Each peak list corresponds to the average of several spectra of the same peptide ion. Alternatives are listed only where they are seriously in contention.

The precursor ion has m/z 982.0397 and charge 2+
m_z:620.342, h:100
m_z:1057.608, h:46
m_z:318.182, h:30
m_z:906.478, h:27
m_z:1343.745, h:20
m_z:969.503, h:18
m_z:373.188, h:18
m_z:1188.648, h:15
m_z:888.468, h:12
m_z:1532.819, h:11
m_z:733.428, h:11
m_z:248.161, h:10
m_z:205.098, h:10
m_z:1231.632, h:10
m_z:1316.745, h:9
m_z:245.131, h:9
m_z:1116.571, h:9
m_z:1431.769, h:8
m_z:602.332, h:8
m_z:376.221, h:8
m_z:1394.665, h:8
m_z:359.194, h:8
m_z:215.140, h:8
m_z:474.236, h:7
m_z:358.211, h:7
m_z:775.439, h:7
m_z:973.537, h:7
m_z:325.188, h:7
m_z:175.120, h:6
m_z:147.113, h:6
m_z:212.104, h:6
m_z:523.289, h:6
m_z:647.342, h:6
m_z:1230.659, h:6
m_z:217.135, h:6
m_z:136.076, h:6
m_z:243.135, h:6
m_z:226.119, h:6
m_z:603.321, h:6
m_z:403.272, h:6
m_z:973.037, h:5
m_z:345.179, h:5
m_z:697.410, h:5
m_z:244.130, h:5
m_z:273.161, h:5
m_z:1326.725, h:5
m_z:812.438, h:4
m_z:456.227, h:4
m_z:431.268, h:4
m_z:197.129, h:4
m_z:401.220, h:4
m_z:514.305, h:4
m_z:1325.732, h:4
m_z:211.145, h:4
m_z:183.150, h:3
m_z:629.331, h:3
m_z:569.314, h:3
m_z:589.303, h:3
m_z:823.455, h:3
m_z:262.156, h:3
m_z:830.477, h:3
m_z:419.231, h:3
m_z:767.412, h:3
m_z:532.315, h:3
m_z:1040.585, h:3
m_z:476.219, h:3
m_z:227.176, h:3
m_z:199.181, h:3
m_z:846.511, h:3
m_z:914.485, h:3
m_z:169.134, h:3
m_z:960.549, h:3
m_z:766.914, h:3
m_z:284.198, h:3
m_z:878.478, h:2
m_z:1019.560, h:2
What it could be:
  FGLLTDKMPNLLPFQTK [near certain]
Monoisotopic mass: 1962.0649 Da
Explained intensity: 83%
Cleavages seen: 15 of 16
From protein: NAD-dependent malic enzyme (maeA, P26616)
Protein positions: 338-354
Taxon: Escherichia coli
Residues the ladder does not order: F1-G2
Peak assignments:
- y5, 620.342
- y9, 1057.608
- b3, 318.182
- b8, 906.478
- b12, 1343.745
- int PFQ, 373.188
- y10, 1188.648
- b8-H2O, 888.468
- y13, 1532.819
- y6, 733.428
- y2, 248.161
- b2, 205.098
- y11, 1316.745
- int PF, 245.131
- y12, 1431.769
- y5-H2O, 602.332
- y3, 376.221
- y3-NH3, 359.194
- int LT, 215.140
- int PFQT, 474.236
- y3-H2O, 358.211
- b7, 775.439
- precursor-NH3++, 973.537
- int PNL, 325.188
- y1, 147.113
- int PN, 212.104
- y4, 523.289
- b6, 647.342
- b11, 1230.659
- int PF-CO, 217.135
- y5-NH3, 603.321
- a4, 403.272
- precursor-H2O++, 973.037
- int TDK, 345.179
- int DK, 244.130
- b12-NH3, 1326.725
- int MPNL, 456.227
- b4, 431.268
- int LT-H2O, 197.129
- b5-H2O, 514.305
- b12-H2O, 1325.732
- int LP, 211.145
- int LP-CO, 183.150
- b6-H2O, 629.331
- y14++, 823.455
- y13++ iso1, 767.412
- b5, 532.315
- y9-NH3, 1040.585
- int TDKM, 476.219
- int LL, 227.176
- int LL-CO, 199.181
- y7, 846.511
- y8, 960.549
- y13++, 766.914
- int GLL, 284.198
- a8, 878.478

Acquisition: The sample was taken from Escherichia coli. Fragmentation by HCD.